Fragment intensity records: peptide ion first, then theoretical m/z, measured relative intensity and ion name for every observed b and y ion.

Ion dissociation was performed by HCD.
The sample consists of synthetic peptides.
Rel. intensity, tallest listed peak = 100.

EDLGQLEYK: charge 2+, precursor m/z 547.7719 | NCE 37
147.11 36 y(1)
245.08 41 b(2)
310.18 100 y(2)
358.16 2 b(3)
439.22 23 y(3)
552.30 36 y(4)
680.36 7 y(5)
737.38 59 y(6)
850.47 11 y(7)
965.49 3 y(8)

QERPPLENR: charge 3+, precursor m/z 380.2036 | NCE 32
175.12 31 y(1)
289.16 76 y(2)
314.67 5 y(5)^2
363.20 10 y(6)^2
414.21 5 b(3)
418.20 100 y(3)
441.25 24 y(7)^2
505.77 21 y(8)^2
531.29 38 y(4)
628.34 36 y(5)
725.39 26 y(6)

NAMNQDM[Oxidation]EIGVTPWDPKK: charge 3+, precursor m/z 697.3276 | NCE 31
147.11 30 y(1)
186.09 39 b(2)
275.21 6 y(2)
317.13 20 b(3)
337.19 4 y(5)^2
372.26 100 y(3)
385.71 19 y(6)^2
431.17 7 b(4)
436.24 13 y(7)^2
487.29 11 y(4)
559.23 6 b(5)
673.37 9 y(5)
674.26 4 b(6)
708.86 6 y(12)^2
766.38 7 y(13)^2
770.42 85 y(6)
830.41 9 y(14)^2
871.47 43 y(7)
887.43 13 y(15)^2
952.95 15 y(16)^2
970.54 9 y(8)
988.47 7 y(17)^2
1027.56 61 y(9)
1120.44 6 b(10)
1140.64 11 y(10)
1269.68 4 y(11)

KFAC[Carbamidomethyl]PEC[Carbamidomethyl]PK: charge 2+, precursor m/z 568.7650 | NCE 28
147.11 4 y(1)
244.17 32 y(2)
276.17 17 b(2)
347.21 8 b(3)
395.66 5 y(6)^2
404.20 16 y(3)
504.72 5 y(8)^2
507.24 14 b(4)
533.24 3 y(4)
630.29 65 y(5)
733.33 8 b(6)
790.32 34 y(6)
861.36 98 y(7)
893.36 21 b(7)
1008.43 100 y(8)